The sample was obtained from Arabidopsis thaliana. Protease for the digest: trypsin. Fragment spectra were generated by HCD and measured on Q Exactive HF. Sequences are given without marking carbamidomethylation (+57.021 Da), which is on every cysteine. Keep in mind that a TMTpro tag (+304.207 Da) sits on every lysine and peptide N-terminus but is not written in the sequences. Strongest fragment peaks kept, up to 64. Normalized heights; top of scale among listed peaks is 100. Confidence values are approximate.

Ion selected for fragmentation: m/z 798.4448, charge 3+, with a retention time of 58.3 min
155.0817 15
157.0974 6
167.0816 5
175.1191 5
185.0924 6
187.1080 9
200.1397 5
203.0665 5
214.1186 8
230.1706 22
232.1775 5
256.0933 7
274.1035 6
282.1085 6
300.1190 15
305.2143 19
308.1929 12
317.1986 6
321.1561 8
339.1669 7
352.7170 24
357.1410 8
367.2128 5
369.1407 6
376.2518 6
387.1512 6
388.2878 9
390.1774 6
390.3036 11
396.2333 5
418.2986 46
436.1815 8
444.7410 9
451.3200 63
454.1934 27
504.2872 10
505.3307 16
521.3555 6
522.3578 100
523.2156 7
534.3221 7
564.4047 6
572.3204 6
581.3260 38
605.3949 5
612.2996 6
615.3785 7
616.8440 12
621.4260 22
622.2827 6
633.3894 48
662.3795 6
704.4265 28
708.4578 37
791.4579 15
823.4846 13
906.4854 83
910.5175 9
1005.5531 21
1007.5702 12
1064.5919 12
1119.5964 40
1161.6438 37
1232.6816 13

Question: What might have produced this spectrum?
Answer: ISQASDVNLPGPSDSVAK
ID confidence: near certain

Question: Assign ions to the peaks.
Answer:
internal-PG 155.0817
internal-PS-CO 157.0974
internal-PS-H2O 167.0816
internal-PS 185.0924
internal-SV 187.1080
internal-SD 203.0665
internal-VN 214.1186
internal-ASD-H2O 256.0933
internal-ASD 274.1035
internal-PSD-H2O 282.1085
internal-PSD 300.1190
cleaved tag 305.2143
internal-PGPS 339.1669
internal-GPSD 357.1410
internal-PSDS 387.1512
a1 390.3036
b1 418.2986
y1 451.3200
internal-PGPSD 454.1934
y7 2+ 504.2872
b2 505.3307
y2 522.3578
y9-H2O 2+ 572.3204
y9 2+ 581.3260
a3 605.3949
b3-H2O 615.3785
y3 621.4260
b3 633.3894
b4 704.4265
y4 708.4578
b5 791.4579
y5 823.4846
b6 906.4854
y6 910.5175
b7 1005.5531
y7 1007.5702
y8 1064.5919
b8 1119.5964
y9 1161.6438
b9 1232.6816

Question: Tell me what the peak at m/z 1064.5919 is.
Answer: That's y8 at m/z 1064.5919, in other words the last 8 residues (GPSDSVAK), charge 1+.

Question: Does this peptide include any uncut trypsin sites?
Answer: Zero.

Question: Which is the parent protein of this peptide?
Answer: Peroxidase 69 (PER69, Q96511), residues 159 to 176.